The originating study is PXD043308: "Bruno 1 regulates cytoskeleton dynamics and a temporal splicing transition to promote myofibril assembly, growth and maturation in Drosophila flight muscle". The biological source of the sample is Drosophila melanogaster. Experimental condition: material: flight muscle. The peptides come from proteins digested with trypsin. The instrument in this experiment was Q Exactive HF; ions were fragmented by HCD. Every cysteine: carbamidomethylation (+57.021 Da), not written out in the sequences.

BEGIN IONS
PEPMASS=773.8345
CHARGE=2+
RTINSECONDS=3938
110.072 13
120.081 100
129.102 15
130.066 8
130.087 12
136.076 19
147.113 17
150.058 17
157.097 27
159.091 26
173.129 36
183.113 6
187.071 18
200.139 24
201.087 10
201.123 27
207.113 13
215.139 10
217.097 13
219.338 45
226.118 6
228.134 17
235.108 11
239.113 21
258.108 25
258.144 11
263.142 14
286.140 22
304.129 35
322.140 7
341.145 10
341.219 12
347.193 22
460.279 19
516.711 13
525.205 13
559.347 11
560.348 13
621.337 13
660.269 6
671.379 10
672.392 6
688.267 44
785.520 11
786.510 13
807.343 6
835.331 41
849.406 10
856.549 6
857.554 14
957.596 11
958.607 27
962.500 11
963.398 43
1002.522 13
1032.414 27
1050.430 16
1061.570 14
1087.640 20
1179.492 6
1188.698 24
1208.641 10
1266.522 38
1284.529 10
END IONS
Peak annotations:
120.08 → F immonium
688.27 → b6
963.40 → b8
835.33 → b7
1266.52 → b11-H2O
304.13 → internal-SFS-H2O
1032.41 → b9-H2O
239.11 → b2
136.08 → Y immonium
150.06 → y1
1050.43 → b9
263.14 → y2
110.07 → H immonium
516.71 → b9-H2O²⁺
525.21 → b5
1284.53 → b11
322.14 → internal-SFS
807.34 → a7
1179.49 → b10-H2O
660.27 → a6
Putative peptide: THGNDYFQSFSIM
Probability correct: 99%
Modified residues: none | Chemical formula: C69H95N17O22S | Mass error: -0.9 ppm | Intensity explained: 41% | Backbone bonds with an ion: 8 of 12 | Residues whose order the peaks leave open: T1-H2, G3-D5, F10-S11
Likely co-fragmented peptide: VGEATETALIVLAEK (2+, m/z 772.43): y1 147.11, b2 157.10, b3 286.14, y3 347.19, y4 460.28, y5 559.35, y8 856.55, y9 957.60